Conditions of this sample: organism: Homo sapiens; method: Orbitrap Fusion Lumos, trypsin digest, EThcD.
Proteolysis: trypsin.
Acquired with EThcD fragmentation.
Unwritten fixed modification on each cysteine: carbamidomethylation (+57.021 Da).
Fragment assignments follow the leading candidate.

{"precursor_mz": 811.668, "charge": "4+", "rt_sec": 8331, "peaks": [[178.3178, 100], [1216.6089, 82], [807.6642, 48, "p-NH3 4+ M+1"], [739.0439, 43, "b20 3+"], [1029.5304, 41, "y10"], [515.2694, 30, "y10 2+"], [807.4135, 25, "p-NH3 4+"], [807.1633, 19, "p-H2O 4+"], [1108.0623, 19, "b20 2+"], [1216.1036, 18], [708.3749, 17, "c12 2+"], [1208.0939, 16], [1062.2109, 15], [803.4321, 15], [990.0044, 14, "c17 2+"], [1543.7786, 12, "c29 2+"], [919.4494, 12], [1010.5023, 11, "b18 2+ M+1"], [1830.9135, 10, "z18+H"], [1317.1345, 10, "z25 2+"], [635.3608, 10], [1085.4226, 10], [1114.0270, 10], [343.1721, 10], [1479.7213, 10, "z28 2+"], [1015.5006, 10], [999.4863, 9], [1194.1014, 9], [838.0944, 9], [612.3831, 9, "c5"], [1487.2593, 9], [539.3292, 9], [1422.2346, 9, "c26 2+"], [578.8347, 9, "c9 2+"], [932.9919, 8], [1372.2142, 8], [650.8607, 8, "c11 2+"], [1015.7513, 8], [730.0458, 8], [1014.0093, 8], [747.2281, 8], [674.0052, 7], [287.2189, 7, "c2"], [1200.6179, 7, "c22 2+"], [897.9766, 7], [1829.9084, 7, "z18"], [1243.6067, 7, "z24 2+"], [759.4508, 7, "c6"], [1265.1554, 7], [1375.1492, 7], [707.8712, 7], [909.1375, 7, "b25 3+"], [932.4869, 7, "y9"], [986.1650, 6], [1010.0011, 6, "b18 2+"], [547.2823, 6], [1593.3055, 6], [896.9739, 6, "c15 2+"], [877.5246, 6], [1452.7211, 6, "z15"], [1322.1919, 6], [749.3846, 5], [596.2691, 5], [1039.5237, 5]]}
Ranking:
* LRLPDFFIHSGDTIYADGPVPAQLTTEGGR | 0.95
Chemical formula: C146H223N39O45; Theoretical neutral mass: 3242.6360 Da; Matched intensity: 46%; Precursor neutral mass: 3242.643 Da; Order taken from the database: L1-R2, L3-D5, F7-H9, S10-G11, T13-Y15, A16-D17, P19-V20, Q23-T25, E27-G29